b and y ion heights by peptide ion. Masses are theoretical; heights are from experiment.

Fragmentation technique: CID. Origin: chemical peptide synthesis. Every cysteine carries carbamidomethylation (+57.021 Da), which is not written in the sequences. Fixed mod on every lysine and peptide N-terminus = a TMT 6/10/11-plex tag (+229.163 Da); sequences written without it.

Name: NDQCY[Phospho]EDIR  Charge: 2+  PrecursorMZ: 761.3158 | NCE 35
288.203;53 y_2
344.213;4 b_1
403.230;2 y_3
459.240;27 b_2
587.299;5 b_3
747.329;3 b_4
775.302;1 y_5
935.333;2 y_6
990.359;2 b_5
1119.402;6 b_6
1178.418;3 y_8
1234.428;100 b_7
1347.513;7 b_8

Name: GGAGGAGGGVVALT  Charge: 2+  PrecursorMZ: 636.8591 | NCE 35
233.150;11 y_2
304.187;11 y_3
403.255;67 y_4
502.324;22 y_5
600.330;22 b_6
616.366;22 y_7
673.388;11 y_8
870.463;78 b_10
969.531;89 b_11
1040.569;100 b_12

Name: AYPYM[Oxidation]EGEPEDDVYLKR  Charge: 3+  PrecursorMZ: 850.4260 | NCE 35
301.207;20 b_1
454.300;100 y_5^2+
464.271;40 b_2
569.327;20 y_7^2+
724.387;20 b_4
775.407;70 y_11^2+
1000.465;20 b_6
1043.504;20 y_15^2+
1125.035;20 y_16^2+
1186.529;40 b_8
1188.079;30 b_16^2+
1363.742;20 y_9
1527.651;10 b_11
1642.678;10 b_12